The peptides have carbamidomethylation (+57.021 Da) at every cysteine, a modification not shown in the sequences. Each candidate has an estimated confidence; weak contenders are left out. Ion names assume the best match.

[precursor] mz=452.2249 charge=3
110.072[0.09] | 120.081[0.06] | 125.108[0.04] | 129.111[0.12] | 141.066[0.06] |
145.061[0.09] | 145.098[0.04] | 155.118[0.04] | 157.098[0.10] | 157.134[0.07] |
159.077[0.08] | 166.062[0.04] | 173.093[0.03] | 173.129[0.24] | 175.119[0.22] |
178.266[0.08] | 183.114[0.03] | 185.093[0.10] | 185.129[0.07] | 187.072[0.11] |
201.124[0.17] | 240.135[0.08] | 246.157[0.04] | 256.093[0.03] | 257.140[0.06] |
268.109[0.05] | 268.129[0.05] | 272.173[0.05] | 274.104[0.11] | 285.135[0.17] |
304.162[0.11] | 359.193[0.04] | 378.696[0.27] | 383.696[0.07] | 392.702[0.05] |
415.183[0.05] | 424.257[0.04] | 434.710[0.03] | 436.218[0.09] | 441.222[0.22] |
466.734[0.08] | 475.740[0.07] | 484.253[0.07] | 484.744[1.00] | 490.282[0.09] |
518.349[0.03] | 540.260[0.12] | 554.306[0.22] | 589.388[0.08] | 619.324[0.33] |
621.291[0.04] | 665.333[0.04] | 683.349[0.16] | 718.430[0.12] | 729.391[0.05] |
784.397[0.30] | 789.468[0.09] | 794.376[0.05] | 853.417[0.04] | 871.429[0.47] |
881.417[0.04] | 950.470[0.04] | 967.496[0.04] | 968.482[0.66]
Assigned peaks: 175.119 (y1) | 304.162 (y2) | 441.222 (y3) | 554.306 (y4) | 683.349 (y5) | 784.397 (y6) | 392.702 (y6++) | 871.429 (y7) | 436.218 (y7++) | 968.482 (y8) | 484.744 (y8++) | 621.291 (y11++) | 201.124 (b2) | 665.333 (y5-H2O) | 383.696 (y6-H2O++) | 853.417 (y7-H2O) | 950.470 (y8-H2O) | 475.740 (y8-H2O++) | 540.260 (y9-H2O++) | 183.114 (b2-H2O) | 240.135 (b3-H2O) | 173.129 (a2) | 145.061 (int(SG)) | 157.098 (int(PS-CO)) | 159.077 (int(GE-CO)) | 185.093 (int(PS)) | 187.072 (int(GE)) | 256.093 (int(SGE-H2O)) | 274.104 (int(SGE)) | 415.183 (int(EPST)) | 110.072 (imm H)
Possible sequences:
1) LSGEPSTQ[Deamidated]LHER | very strong, 99%
Molecular formula: C56H91N17O22; Calculated monoisotopic mass: 1353.6525 Da; Explained intensity: 67%; Protein: Probable glutathione S-transferase protein (RHE_PB00095, Q2K220); Precursor neutral mass: 1353.653 Da; Residues the ladder does not order: G3-E4

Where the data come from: Source species: Rhizobium etli CFN 42. Recorded for this sample: strain: CFN42; material: free-living cells; setting: free-living culture; time: 6 h growth; medium: minimal medium with ammonium chloride and succinate. Proteolytic enzyme: trypsin. Tandem mass spectra were obtained on LTQ by means of HCD fragmentation.